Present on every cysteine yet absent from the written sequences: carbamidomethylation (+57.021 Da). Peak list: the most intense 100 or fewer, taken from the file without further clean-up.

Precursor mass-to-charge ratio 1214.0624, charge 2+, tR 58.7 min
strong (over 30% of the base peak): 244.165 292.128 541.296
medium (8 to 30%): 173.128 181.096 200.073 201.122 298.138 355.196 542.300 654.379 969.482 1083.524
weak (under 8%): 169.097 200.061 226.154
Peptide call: TVYQYQFNNWNGEELPAEPK - 90%
Intensity explained: 92% | Bond coverage: 6 of 19 | From protein: Receptor-type tyrosine-protein phosphatase C (PTPRC, A0AAA9S9Q3) | Location: 1145-1164 | Order not fixed by the main ion series: T1-V2, Y3-W10, G12-E14, P16-E18, P19-K20
Peaks accounted for:
y_2	244.165
y_5	541.296
y_6	654.379
y_9	969.482
y_10	1083.524
b_2	201.122
y_2-H2O	226.154
y_3-H2O	355.196
a_2	173.128
int(PA)	169.097
int(YQ)	292.128
int(PAE)	298.138
y_5 iso1	542.300

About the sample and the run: The specimen is from Bos taurus. Sample details: strain: TBL20 (BL20 infected with Theileria annulata Hissar); material: extracellular vesicles from culture supernatant; treatment: Theileria annulata infection; time: 12 hours conditioning; medium: RPMI with 20% EV-depleted fetal calf serum; extract: ultracentrifugation EV pellet, tryptic digest. Proteolysis was carried out with trypsin. The peptides were measured on Q Exactive.